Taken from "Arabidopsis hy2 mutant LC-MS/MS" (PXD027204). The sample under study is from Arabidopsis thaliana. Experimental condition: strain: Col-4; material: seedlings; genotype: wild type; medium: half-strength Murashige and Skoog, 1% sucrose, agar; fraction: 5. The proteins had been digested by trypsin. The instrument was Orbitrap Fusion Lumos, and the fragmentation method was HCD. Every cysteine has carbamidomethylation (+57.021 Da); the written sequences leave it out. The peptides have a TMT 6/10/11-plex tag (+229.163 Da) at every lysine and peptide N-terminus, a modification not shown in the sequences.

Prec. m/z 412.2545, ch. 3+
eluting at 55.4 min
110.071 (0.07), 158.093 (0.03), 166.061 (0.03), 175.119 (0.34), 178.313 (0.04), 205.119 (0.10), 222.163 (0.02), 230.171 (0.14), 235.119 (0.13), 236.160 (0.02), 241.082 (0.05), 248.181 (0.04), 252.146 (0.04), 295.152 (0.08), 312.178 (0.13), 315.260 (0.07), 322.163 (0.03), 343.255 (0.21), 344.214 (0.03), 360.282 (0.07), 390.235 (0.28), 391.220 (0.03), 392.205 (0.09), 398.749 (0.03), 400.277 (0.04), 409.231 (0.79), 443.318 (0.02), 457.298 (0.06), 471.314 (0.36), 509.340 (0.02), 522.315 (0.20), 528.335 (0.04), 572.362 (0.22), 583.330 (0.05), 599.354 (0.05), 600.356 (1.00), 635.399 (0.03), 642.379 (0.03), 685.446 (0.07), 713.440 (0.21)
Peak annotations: 175.119 [y1] | 312.178 [y2] | 409.231 [y3] | 205.119 [y3^2+] | 522.315 [y4] | 635.399 [y5] | 343.255 [b1] | 471.314 [b2] | 600.356 [b3] | 713.440 [b4] | 158.093 [y1-17] | 295.152 [y2-17] | 391.220 [y3-18] | 392.205 [y3-17] | 583.330 [b3-17] | 315.260 [a1] | 443.318 [a2] | 572.362 [a3] | 685.446 [a4] | 235.119 [int PH] | 110.071 [imm(H)] | 230.171 [intact tag]
Possible identities:
* IQEILPHR, confident, 99%
Modified residues: only the fixed ones; Chemical formula: C53[13C]4H96N15[15N]O14; Monoisotopic mass: 1233.7396 Da; Precursor error: +1.6 ppm; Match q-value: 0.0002; Measured neutral mass: 1233.742 Da; Residues whose order the peaks leave open: none